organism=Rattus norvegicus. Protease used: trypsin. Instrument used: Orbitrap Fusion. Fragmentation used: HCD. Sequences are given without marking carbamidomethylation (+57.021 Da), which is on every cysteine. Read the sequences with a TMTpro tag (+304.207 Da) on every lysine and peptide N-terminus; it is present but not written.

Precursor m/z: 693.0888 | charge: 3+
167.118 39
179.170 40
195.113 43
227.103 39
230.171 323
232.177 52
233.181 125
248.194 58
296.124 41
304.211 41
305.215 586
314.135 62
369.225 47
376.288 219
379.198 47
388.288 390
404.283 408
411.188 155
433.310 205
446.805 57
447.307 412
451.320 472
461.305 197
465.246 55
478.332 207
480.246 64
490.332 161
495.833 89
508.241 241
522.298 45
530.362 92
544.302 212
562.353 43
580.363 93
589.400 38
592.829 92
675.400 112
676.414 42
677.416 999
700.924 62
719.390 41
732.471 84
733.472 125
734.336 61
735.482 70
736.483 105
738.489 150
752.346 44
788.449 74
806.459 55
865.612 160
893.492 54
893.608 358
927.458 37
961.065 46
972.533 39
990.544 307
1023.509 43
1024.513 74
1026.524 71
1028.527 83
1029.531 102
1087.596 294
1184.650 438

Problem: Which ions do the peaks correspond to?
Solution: [(451.320, "y1"), (580.363, "y2"), (677.416, "y3"), (806.459, "y4"), (893.492, "y5"), (990.544, "y6"), (1087.596, "y7"), (544.302, "y7²⁺"), (1184.650, "y8"), (592.829, "y8²⁺"), (404.283, "b1"), (461.305, "b2"), (893.608, "b3"), (447.307, "b3²⁺"), (495.833, "b4²⁺"), (700.924, "b8²⁺"), (562.353, "y2-H2O"), (788.449, "y4-H2O"), (972.533, "y6-H2O"), (376.288, "a1"), (433.310, "a2"), (865.612, "a3"), (167.118, "internal PP-CO"), (195.113, "internal PP"), (227.103, "internal EP"), (296.124, "internal PSE-H2O"), (314.135, "internal PSE"), (379.198, "internal PPPS"), (411.188, "internal PPSE"), (490.332, "internal GK"), (508.241, "internal PPPSE"), (530.362, "internal KP"), (305.215, "tag ion")]

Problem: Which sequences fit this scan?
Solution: VGKPPPSEPEK
Match probability: 0.99
Also possible: none in contention

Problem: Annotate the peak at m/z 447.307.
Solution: At m/z 447.307 the ion is b3²⁺, which denotes the first 3 residues (VGK), charge 2+.

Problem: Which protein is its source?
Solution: Protein piccolo (Pclo, Q9JKS6), residues 983 to 993.

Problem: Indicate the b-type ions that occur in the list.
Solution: b1, b2, b3, b4 and b8.

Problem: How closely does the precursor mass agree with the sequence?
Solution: Error in ppm: +2.2 (calculated m/z 693.0873).